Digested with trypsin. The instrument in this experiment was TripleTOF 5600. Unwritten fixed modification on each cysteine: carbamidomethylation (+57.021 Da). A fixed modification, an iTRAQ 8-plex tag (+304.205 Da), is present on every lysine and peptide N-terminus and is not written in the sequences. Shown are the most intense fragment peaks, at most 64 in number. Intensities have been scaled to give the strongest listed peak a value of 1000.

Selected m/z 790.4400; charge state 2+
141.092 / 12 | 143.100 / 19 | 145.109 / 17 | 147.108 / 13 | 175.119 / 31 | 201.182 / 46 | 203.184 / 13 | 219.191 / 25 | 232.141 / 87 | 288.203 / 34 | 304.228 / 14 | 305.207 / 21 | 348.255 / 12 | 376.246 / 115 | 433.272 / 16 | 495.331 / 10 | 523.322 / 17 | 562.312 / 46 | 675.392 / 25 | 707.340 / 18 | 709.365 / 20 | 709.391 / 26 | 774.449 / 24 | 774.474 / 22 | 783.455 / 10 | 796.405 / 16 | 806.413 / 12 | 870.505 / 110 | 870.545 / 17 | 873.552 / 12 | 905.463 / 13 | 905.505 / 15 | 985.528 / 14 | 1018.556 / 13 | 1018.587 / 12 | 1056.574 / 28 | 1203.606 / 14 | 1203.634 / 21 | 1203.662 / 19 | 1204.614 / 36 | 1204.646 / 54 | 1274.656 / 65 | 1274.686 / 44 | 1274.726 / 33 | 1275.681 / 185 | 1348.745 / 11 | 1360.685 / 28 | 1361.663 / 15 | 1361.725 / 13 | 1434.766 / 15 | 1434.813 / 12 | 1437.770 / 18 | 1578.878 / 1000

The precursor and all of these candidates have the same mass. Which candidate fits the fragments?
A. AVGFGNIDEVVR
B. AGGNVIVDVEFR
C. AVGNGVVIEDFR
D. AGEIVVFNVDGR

AGEIVVFNVDGR (D).

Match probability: 0.99
Peak identities: y1 175.119 | y2 232.141 | a1 348.255 | b1 376.246 | b2 433.272 | b3 562.312 | b4 675.392 | y6 707.340 | b5 774.474 | y7 806.413 | b6 873.552 | y9 1018.556 | y11 1204.646 | b10 1348.745
Probable co-eluting peptide: AFADSPIVGEIR [z=2] - y2 288.203 | b2 523.322 | y8 870.505 | y9 985.528 | y10 1056.574 | y11 1203.634